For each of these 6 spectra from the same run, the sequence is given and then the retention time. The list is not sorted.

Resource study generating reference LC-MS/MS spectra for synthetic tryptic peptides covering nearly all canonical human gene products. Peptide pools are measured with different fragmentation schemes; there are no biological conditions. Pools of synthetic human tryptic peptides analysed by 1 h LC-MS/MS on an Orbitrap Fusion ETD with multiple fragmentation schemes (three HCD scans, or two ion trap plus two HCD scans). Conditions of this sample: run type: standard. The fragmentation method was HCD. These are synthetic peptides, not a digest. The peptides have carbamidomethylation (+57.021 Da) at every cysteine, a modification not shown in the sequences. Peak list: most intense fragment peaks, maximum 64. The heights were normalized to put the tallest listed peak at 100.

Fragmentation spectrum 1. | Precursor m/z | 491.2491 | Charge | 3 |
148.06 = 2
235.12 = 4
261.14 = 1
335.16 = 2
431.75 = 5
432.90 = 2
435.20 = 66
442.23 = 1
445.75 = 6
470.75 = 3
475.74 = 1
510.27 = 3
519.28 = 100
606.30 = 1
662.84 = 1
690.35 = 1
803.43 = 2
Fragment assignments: 148.06 y1 | 261.14 y2 | 690.35 y5 | 803.43 y6 | 470.75 y7(2+) | 519.28 y8(2+) | 435.20 b3 | 335.16 b5(2+) | 606.30 b9(2+) | 662.84 b10(2+) | 510.27 y8-H2O(2+) | 235.12 int. PH
Possible sequences:
#1 RYDPHLDKWIE (very high)
Recorded at 31.3 min

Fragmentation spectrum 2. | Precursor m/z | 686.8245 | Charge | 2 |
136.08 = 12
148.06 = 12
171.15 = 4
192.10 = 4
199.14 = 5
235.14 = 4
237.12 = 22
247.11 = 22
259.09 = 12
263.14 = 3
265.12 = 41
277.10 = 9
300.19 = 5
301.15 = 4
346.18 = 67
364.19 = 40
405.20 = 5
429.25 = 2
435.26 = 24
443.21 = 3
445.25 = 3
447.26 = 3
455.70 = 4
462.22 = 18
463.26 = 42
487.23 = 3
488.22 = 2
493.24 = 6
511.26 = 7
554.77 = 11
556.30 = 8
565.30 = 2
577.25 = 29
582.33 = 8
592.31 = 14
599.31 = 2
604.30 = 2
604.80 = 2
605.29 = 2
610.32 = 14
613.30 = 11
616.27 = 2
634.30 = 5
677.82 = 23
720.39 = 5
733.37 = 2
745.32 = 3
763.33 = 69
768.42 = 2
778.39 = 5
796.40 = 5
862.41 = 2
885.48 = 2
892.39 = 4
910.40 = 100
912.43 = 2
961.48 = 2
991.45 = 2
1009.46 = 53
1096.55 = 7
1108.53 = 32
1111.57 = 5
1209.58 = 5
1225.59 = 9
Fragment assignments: 148.06 y1 | 277.10 y2 | 405.20 y3 | 462.22 y4 | 577.25 y5 | 763.33 y6 | 910.40 y7 | 455.70 y7(2+) | 1009.46 y8 | 1108.53 y9 | 554.77 y9(2+) | 1209.58 y10 | 605.29 y10(2+) | 265.12 b2 | 364.19 b3 | 463.26 b4 | 610.32 b5 | 796.40 b6 | 1096.55 b9 | 1225.59 b10 | 613.30 b10(2+) | 259.09 y2-H2O | 745.32 y6-H2O | 892.39 y7-H2O | 991.45 y8-H2O | 247.11 b2-H2O | 346.18 b3-H2O | 445.25 b4-H2O | 592.31 b5-H2O | 778.39 b6-H2O | 237.12 a2 | 435.26 a4 | 582.33 a5 | 677.82 precursor-H2O(2+) | 171.15 int. VV-CO | 199.14 int. VV | 300.19 int. TVV | 301.15 int. DGK | 447.26 int. TVVF | 487.23 int. WDGK | 136.08 Imm-Y
Possible sequences:
#1 YTVVFWDGKEE (very high)
Recorded at 40.9 min

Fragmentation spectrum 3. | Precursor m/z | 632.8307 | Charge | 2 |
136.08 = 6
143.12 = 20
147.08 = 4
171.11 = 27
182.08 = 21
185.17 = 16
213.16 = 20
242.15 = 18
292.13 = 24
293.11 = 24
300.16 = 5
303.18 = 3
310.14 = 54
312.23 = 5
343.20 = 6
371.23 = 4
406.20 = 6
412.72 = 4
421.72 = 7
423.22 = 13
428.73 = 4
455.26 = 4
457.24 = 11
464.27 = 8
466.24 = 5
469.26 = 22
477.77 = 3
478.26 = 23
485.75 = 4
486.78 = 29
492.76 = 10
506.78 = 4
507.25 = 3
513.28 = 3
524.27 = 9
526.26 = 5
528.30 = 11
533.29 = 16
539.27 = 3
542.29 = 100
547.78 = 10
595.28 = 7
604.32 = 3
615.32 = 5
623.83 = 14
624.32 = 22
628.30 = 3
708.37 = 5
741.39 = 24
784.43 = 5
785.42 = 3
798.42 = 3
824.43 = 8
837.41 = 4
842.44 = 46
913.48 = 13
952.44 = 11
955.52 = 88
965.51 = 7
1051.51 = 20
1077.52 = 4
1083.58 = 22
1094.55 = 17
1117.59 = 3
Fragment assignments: 182.08 y1 | 310.14 y2 | 423.22 y3 | 524.27 y4 | 965.51 y8 | 1094.55 y9 | 547.78 y9(2+) | 171.11 b2 | 300.16 b3 | 513.28 b5 | 628.30 b6 | 741.39 b7 | 842.44 b8 | 421.72 b8(2+) | 955.52 b9 | 478.26 b9(2+) | 1083.58 b10 | 542.29 b10(2+) | 292.13 y2-H2O | 293.11 y2-NH3 | 406.20 y3-NH3 | 1077.52 y9-NH3 | 539.27 y9-NH3(2+) | 824.43 b8-H2O | 412.72 b8-H2O(2+) | 469.26 b9-H2O(2+) | 533.29 b10-H2O(2+) | 143.12 a2 | 623.83 precursor-H2O(2+) | 624.32 precursor-NH3(2+) | 242.15 int. LQ | 343.20 int. TLQ | 136.08 Imm-Y
Possible sequences:
#1 AVEGRDLTLQY (very high)
Recorded at 33.7 min

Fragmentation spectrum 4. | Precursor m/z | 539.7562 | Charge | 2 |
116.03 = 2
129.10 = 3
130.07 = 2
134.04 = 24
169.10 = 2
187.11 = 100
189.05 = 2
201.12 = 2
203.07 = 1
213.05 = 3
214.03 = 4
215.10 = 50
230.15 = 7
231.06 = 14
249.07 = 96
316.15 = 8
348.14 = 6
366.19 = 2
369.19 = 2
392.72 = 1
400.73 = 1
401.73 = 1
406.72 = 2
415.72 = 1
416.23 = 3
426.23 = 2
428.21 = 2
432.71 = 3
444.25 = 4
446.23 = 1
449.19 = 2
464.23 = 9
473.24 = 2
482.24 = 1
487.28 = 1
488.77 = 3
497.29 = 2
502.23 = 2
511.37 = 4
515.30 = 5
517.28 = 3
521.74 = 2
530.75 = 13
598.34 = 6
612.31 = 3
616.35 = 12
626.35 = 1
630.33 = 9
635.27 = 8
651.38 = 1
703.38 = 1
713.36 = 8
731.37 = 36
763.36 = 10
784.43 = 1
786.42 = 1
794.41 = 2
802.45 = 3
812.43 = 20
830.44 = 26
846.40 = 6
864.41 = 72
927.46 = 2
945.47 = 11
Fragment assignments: 134.04 y1 | 249.07 y2 | 348.14 y3 | 449.19 y4 | 635.27 y5 | 763.36 y6 | 864.41 y7 | 432.71 y7(2+) | 482.24 y8(2+) | 215.10 b2 | 316.15 b3 | 444.25 b4 | 630.33 b5 | 731.37 b6 | 366.19 b6(2+) | 830.44 b7 | 415.72 b7(2+) | 945.47 b8 | 473.24 b8(2+) | 116.03 y1-H2O | 231.06 y2-H2O | 846.40 y7-H2O | 426.23 b4-H2O | 612.31 b5-H2O | 713.36 b6-H2O | 812.43 b7-H2O | 406.72 b7-H2O(2+) | 927.46 b8-H2O | 464.23 b8-H2O(2+) | 187.11 a2 | 703.38 a6 | 802.45 a7 | 530.75 precursor-H2O(2+) | 201.12 int. VT | 230.15 int. TK | 416.23 int. TKW | 502.23 int. WTVD | 515.30 int. VTKW | 517.28 int. TKWT
Possible sequences:
#1 DVTKWTVDD (very high)
Recorded at 31.2 min

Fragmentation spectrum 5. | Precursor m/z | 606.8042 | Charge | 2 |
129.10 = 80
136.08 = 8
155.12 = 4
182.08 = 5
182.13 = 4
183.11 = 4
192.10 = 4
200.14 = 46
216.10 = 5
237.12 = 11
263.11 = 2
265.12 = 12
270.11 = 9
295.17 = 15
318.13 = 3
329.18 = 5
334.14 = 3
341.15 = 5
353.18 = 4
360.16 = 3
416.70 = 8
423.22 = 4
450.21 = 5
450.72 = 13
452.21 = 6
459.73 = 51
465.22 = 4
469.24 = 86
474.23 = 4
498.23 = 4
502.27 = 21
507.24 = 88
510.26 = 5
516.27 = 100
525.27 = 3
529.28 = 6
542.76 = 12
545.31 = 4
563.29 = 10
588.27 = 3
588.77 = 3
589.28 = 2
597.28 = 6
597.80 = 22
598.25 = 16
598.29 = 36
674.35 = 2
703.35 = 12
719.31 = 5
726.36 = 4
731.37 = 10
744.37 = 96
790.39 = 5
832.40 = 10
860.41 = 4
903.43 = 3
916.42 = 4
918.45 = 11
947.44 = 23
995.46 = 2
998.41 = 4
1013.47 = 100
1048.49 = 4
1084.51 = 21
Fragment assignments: 182.08 y1 | 295.17 y2 | 423.22 y3 | 510.26 y4 | 744.37 y6 | 916.42 y8 | 1013.47 y9 | 507.24 y9(2+) | 1084.51 y10 | 542.76 y10(2+) | 200.14 b2 | 469.24 b5 | 703.35 b7 | 790.39 b8 | 918.45 b9 | 459.73 b9(2+) | 516.27 b10(2+) | 726.36 y6-H2O | 995.46 y9-H2O | 498.23 y9-H2O(2+) | 182.13 b2-H2O | 183.11 b2-NH3 | 452.21 b5-NH3 | 450.72 b9-H2O(2+) | 597.80 precursor-H2O(2+) | 598.29 precursor-NH3(2+) | 216.10 int. SQ | 270.11 int. PGD | 329.18 int. SQL | 341.15 int. APGD | 450.21 int. PHSQ | 563.29 int. PHSQL | 136.08 Imm-Y
Possible sequences:
#1 KAPGDPHSQLY (very high)
Recorded at 21.3 min

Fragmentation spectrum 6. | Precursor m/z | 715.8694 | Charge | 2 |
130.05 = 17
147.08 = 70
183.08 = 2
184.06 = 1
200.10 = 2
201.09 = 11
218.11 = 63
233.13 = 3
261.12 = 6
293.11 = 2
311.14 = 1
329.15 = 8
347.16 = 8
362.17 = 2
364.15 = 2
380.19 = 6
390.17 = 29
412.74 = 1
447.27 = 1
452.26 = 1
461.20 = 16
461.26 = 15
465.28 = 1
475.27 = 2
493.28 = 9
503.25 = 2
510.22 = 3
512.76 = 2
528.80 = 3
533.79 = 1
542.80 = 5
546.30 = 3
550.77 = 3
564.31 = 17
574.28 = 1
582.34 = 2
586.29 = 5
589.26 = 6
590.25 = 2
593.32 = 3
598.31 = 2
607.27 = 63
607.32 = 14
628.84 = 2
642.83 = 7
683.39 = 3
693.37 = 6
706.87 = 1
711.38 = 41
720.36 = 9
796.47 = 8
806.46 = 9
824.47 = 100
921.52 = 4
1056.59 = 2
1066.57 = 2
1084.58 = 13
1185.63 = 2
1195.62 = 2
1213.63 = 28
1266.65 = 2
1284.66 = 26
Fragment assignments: 147.08 y1 | 218.11 y2 | 347.16 y3 | 510.22 y4 | 607.27 y5 | 720.36 y6 | 380.19 b3 | 493.28 b4 | 564.31 b5 | 711.38 b6 | 824.47 b7 | 412.74 b7(2+) | 921.52 b8 | 461.26 b8(2+) | 1084.58 b9 | 542.80 b9(2+) | 1213.63 b10 | 607.32 b10(2+) | 1284.66 b11 | 642.83 b11(2+) | 130.05 y1-NH3 | 200.10 y2-H2O | 201.09 y2-NH3 | 329.15 y3-H2O | 589.26 y5-H2O | 590.25 y5-NH3 | 586.29 y10-NH3(2+) | 475.27 b4-H2O | 546.30 b5-H2O | 693.37 b6-H2O | 806.46 b7-H2O | 452.26 b8-H2O(2+) | 1066.57 b9-H2O | 533.79 b9-H2O(2+) | 1195.62 b10-H2O | 598.31 b10-H2O(2+) | 1266.65 b11-H2O | 465.28 a4 | 683.39 a6 | 796.47 a7 | 1056.59 a9 | 1185.63 a10 | 706.87 precursor-H2O(2+) | 233.13 int. PY-CO | 261.12 int. PY | 293.11 int. YE | 364.15 int. YEA | 390.17 int. PYE | 461.20 int. PYEA | 503.25 int. LPYE
Possible sequences:
#1 EIHLAFLPYEAQ (very high)
Recorded at 49.9 min